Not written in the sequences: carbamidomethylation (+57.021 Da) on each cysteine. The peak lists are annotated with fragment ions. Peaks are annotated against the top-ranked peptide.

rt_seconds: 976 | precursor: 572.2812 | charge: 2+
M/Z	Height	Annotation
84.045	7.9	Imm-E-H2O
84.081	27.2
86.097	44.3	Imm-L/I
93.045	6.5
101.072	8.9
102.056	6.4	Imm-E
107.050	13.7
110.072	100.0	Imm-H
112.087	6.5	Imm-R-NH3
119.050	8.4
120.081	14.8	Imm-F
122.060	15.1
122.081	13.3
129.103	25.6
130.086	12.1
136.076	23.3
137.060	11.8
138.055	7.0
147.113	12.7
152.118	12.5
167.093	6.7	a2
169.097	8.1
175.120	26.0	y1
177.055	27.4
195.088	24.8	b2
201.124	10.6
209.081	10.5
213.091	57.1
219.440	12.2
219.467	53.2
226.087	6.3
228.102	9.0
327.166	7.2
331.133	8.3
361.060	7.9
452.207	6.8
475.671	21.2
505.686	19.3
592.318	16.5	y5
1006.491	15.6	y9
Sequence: HGLEDGNFVR (fairly confident)
Elemental formula: C49H74N16O16
Error: +0.9 ppm
Matched intensity: 37%
Backbone bonds with an ion: 4 of 9
Taxon: Saccharomyces cerevisiae
Precursor neutral mass: 1142.548 Da
Order taken from the database: L3-D5, G6-V9

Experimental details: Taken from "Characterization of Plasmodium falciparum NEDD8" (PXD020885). Organism(s): Saccharomyces cerevisiae. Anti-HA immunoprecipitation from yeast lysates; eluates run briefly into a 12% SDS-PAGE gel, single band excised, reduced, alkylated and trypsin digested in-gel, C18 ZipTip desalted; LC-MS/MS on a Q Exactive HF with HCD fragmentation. For digestion, trypsin was used. Tandem mass spectra were obtained on Q Exactive HF by means of HCD fragmentation.